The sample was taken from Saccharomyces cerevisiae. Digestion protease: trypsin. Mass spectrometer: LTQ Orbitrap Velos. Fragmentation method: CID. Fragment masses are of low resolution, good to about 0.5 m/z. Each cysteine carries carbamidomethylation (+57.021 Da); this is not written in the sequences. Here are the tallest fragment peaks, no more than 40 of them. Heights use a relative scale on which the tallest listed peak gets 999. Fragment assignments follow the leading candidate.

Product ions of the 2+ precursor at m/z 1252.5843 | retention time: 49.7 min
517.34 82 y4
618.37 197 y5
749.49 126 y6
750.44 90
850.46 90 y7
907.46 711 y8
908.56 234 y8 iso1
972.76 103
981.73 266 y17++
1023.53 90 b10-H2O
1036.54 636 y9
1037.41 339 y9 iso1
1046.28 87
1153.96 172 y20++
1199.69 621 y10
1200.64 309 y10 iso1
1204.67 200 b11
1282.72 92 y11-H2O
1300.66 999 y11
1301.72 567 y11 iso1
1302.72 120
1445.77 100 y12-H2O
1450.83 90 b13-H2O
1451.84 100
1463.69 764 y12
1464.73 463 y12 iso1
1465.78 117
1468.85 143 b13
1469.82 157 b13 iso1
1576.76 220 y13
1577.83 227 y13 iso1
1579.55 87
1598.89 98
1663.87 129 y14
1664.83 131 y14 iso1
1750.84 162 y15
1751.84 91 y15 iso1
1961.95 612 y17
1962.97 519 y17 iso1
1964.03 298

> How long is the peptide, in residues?
22 residues in total.

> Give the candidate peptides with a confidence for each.
VVSEQPNSSLYTYEGTMTLNDR (prob. 0.99)